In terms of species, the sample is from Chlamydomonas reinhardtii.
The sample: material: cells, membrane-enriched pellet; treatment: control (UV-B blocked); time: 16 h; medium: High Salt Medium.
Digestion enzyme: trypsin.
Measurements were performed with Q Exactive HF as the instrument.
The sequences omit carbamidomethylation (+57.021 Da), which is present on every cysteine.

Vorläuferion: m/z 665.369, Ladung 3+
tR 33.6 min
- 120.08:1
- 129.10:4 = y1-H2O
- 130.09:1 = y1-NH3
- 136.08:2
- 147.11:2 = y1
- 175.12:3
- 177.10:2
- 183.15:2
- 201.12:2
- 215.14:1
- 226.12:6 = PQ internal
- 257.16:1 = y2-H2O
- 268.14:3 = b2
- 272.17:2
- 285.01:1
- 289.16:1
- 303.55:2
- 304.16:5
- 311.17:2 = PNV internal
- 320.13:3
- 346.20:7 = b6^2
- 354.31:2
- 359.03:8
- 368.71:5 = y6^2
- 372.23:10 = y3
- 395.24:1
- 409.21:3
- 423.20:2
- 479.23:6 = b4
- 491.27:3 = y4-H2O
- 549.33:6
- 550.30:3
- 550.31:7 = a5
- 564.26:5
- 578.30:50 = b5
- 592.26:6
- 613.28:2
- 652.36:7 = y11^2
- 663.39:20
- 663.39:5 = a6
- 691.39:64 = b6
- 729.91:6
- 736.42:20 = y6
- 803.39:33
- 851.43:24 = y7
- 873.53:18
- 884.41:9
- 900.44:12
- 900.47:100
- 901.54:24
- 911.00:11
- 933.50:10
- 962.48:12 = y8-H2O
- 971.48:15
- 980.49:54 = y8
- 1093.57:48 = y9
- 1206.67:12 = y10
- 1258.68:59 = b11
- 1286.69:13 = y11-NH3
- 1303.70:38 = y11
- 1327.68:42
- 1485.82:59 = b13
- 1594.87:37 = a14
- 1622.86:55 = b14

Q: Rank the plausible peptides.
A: (-17.03)-QRPNVIPIIEDARHPQK [0.99]